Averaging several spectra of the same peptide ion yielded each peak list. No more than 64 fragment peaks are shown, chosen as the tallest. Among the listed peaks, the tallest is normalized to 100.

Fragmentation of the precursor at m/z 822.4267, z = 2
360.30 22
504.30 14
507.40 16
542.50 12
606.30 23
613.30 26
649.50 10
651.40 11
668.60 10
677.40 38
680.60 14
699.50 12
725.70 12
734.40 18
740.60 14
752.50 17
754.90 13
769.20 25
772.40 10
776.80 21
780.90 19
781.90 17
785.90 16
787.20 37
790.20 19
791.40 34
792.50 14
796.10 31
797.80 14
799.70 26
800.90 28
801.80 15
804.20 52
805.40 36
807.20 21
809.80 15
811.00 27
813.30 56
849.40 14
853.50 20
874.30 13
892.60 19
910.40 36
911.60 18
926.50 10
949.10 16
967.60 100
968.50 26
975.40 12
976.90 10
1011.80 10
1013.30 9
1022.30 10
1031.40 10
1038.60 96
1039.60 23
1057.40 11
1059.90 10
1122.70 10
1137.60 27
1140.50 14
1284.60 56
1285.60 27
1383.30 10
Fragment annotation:
b(3)	360.30
y(4)	504.30
b(4)	507.40
b(5)	606.30
a(6)	649.50
y(5)	651.40
b(6)	677.40
b(7)	734.40
y(6)	752.50
b(8)	791.40
b(8) M+1	792.50
parent-H2O^2	813.30
y(7)	853.50
b(9)	892.60
y(8)	910.40
y(8) M+1	911.60
y(9)	967.60
y(9) M+1	968.50
b(10)-H2O	975.40
y(10)	1038.60
y(10) M+1	1039.60
b(11)-H2O	1122.70
y(11)	1137.60
b(11)	1140.50
y(12)	1284.60
y(12) M+1	1285.60
Proposed peptide: M[Oxidation]LVFVAGGTTFSELR, very strong, 99%
Matched intensity: 53%
Bond coverage: 9 of 14
Protein match: Protein transport protein sec1 (sec1, O94590)
Taxon: Schizosaccharomyces pombe

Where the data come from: Sample: Schizosaccharomyces pombe. Fragmentation mode: CID. Low-resolution MS/MS; allow 0.5 m/z on fragment masses.